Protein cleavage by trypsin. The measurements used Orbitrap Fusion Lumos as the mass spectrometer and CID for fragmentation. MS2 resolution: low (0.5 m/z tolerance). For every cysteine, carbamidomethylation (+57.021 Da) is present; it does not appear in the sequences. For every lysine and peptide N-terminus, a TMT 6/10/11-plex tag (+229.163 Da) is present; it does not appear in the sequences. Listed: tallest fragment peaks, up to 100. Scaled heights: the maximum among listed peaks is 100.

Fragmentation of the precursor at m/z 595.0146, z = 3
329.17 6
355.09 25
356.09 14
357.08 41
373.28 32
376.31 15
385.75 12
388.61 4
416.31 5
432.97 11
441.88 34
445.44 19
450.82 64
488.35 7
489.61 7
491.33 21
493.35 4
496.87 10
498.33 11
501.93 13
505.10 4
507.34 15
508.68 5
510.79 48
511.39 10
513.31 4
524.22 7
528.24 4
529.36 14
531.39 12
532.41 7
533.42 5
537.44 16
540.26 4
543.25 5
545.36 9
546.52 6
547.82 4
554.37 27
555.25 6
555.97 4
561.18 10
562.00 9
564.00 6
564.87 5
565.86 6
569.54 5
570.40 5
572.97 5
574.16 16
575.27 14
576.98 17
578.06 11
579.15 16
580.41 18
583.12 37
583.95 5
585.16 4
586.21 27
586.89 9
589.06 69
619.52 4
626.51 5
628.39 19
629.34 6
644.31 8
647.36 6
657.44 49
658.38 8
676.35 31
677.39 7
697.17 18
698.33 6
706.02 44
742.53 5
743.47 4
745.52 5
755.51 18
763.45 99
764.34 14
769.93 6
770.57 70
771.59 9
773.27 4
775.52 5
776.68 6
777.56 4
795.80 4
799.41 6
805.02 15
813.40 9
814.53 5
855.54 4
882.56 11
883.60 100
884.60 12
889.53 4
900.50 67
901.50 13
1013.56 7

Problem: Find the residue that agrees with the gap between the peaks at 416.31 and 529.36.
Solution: The spacing of 113.05 matches leucine or isoleucine (L/I), whose residue mass is 113.08.

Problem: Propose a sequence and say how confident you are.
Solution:
1) SVLQLLHSTSDVVR 99%

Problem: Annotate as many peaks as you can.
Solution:
373.28  y3
416.31  b2
450.82  y8^2
488.35  y4
501.93  b7-H2O^2
507.34  y9^2
510.79  b7^2
529.36  b3
545.36  b8-H2O^2
554.37  b8^2
589.06  prec-H2O^3
657.44  b4
676.35  y6
677.39  y6 13C
706.02  b11^2
755.51  b12^2
763.45  y7
764.34  y7 13C
770.57  b5
771.59  b5 13C
805.02  b13^2
883.60  b6
884.60  b6 13C
900.50  y8
901.50  y8 13C
1013.56  y9

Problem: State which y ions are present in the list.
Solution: y3, y4, y6, y7, y8 and y9.

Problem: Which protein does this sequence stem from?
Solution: LisH domain-containing protein ARMC9 (ARMC9, Q7Z3E5), residues 375 to 388.

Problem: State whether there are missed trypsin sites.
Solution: No, none.